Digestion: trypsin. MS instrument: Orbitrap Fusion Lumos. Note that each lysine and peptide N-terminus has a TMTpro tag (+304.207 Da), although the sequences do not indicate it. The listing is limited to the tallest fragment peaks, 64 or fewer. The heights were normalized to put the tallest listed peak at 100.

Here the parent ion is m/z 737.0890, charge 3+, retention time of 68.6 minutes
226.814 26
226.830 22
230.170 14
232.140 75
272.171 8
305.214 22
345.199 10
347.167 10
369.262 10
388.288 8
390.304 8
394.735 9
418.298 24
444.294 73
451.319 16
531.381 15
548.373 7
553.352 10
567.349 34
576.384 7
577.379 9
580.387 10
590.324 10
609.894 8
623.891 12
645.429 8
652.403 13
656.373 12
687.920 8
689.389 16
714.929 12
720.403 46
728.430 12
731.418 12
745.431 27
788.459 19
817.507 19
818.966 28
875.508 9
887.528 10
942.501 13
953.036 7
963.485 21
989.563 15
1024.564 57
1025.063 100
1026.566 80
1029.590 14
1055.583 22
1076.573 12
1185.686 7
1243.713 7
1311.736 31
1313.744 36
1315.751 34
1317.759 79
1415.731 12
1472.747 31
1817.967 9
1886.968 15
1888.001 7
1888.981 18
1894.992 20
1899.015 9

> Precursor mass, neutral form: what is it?
The calculation (m/z − 1.00728) × 3 returns 2208.245 Da.

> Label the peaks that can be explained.
232.14 → y2 +GR
347.17 → y3 +N[+0.9840]
720.40 → y6 +FII
963.49 → y9 +GAD
1076.57 → y10 +I
1415.73 → y14
1472.75 → y15 +G
369.26 → b1^2+ +K
567.35 → b6^2+
623.89 → b7^2+ +I
652.40 → b8^2+ +G
687.92 → b9^2+ +A
745.43 → b10^2+ +D
818.97 → b11^2+ +F
875.51 → b12^2+ +I
989.56 → b14^2+ +IN[+0.9840]
731.42 → parent-17^3+
305.21 → intact tag

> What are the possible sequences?
#1 KGPGGQIGADFIIN[+0.9840]GR [very high]

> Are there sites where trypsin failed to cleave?
1: after K1.

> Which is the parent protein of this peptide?
Penicillin-binding protein activator LpoB (Bd0220, Q6MR79), residues 157 to 172.